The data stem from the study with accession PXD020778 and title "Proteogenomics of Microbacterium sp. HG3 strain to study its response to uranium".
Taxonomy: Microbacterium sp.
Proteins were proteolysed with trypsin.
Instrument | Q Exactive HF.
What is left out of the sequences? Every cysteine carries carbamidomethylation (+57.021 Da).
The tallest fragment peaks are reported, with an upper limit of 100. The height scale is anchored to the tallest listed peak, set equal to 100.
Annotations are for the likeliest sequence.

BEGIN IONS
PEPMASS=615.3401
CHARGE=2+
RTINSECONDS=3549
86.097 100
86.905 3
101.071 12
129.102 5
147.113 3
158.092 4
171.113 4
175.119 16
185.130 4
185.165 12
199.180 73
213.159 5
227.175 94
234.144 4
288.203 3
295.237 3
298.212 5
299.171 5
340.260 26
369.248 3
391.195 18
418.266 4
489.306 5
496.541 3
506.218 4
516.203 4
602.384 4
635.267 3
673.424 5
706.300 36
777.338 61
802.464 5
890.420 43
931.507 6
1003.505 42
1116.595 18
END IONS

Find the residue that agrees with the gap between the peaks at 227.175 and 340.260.
They sit 113.085 apart, and that matches leucine or isoleucine (L/I) (residue mass 113.084).

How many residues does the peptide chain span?
Length: 11 residues.

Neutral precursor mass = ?
The value is 1228.666 Da, the product of (m/z − 1.00728) and 2.

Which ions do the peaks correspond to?
175.119 (y1), 391.195 (y3), 506.218 (y4), 635.267 (y5), 706.300 (y6), 777.338 (y7), 890.420 (y8), 1003.505 (y9), 1116.595 (y10), 227.175 (b2), 340.260 (b3), 158.092 (y1-17), 199.180 (a2), 185.130 (int. LA), 298.212 (int. LLA), 369.248 (int. LLAA), 86.097 (immonium L/I)

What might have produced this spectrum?
#1 ILLLAAEDSER: near certain

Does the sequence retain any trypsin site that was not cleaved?
Zero missed sites.

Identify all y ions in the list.
y1, y3, y4, y5, y6, y7, y8, y9 and y10.